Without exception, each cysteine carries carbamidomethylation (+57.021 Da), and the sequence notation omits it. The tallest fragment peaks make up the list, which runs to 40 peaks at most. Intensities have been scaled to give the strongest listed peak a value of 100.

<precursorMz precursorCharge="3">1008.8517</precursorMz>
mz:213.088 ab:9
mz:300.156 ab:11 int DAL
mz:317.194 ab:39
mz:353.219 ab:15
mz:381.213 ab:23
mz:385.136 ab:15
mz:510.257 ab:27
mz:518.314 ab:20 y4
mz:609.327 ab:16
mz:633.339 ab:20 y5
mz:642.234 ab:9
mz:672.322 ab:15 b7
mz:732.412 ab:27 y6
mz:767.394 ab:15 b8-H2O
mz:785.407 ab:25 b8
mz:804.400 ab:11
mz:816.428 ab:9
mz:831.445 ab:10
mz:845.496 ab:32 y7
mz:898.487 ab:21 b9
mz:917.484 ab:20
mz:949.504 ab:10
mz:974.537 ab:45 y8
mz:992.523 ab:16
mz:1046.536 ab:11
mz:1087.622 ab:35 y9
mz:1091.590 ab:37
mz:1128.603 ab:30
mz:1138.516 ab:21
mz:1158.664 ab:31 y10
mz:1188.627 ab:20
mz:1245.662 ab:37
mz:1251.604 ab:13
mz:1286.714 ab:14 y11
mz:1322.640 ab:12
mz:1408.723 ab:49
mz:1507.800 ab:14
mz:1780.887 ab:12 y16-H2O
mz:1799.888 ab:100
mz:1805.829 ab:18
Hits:
1. LGVDTDALILSQPDNGEQALEIVDMLVR (probable)
Modifications: none
Molecular formula: C130H218N34O46S
Calculated mass: 3023.5485 Da
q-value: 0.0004
From protein: Protein RecA (recA, A0ABY3YXJ4)
Protein positions: 107-134
Order taken from the database: L1-A7, L10-E17, M25-R28

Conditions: The sample is from Streptomyces rimosus subsp. rimosus. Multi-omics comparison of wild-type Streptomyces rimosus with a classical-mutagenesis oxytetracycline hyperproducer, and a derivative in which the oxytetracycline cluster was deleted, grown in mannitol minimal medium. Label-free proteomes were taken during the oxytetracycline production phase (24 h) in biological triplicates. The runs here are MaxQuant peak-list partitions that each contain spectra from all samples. Protease used: trypsin. The peptides were measured on Q Exactive HF. Fragment m/z values are singly charged equivalents where a charge could be assigned, and as recorded otherwise.